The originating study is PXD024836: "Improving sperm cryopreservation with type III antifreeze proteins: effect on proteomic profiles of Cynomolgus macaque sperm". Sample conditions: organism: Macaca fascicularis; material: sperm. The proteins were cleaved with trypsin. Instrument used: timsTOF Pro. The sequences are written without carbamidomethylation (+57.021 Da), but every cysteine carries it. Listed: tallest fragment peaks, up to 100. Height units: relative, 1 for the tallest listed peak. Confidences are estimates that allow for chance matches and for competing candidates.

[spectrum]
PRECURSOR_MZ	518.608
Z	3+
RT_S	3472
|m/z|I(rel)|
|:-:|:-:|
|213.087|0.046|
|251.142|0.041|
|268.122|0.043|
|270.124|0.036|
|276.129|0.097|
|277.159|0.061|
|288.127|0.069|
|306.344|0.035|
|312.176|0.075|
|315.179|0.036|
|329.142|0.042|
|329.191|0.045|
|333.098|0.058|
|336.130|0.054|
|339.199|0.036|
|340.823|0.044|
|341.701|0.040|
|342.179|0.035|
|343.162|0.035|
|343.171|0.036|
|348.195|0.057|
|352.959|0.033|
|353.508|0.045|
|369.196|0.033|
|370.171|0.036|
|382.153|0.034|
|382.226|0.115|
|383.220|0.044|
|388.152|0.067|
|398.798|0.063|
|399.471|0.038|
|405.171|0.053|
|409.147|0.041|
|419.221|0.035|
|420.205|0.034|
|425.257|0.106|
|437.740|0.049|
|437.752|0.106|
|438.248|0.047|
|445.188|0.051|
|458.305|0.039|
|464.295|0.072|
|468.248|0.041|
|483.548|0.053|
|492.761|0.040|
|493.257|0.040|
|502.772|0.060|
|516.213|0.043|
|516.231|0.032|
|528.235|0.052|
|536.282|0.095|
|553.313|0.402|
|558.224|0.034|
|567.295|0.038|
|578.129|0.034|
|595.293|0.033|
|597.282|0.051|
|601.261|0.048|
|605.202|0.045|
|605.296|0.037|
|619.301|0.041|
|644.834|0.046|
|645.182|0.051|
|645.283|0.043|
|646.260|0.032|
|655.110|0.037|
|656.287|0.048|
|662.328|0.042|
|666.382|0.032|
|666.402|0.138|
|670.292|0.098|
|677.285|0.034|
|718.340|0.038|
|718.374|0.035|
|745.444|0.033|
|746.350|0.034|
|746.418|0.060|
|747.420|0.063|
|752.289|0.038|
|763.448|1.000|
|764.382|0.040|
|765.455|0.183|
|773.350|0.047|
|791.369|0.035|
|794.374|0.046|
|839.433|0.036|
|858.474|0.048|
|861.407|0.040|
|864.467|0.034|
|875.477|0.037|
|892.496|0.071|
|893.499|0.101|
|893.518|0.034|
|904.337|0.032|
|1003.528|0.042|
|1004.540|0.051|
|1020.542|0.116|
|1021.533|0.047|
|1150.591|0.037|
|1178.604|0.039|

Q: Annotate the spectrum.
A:
ion	m/z
y2	312.18
y3	425.26
y4	553.31
y4++	277.16
y5	666.40
y6	763.45
y6++	382.23
y7	892.50
y8	1020.54
b2	288.13
b5	662.33
b6	791.37
y4-NH3	536.28
y6-NH3	746.42
y7-NH3	875.48
y7-H2O++	437.75
y7-NH3++	438.25
y8-NH3	1003.53
y9-NH3	1150.59
b2-H2O	270.12
b3-H2O	369.20
b5-NH3	645.28
b6-H2O	773.35
internal-FQ	276.13
internal-PIQ	339.20
internal-FQE	405.17
y8-NH3 iso1	1004.54

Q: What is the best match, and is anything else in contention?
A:
  WTVFQEPIQLHR - confident, 99%

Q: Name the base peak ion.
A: That's y6 at m/z 763.448, in other words the last 6 residues (PIQLHR), charge 1+.

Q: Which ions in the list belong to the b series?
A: b2, b5 and b6.

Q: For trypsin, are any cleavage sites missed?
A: No.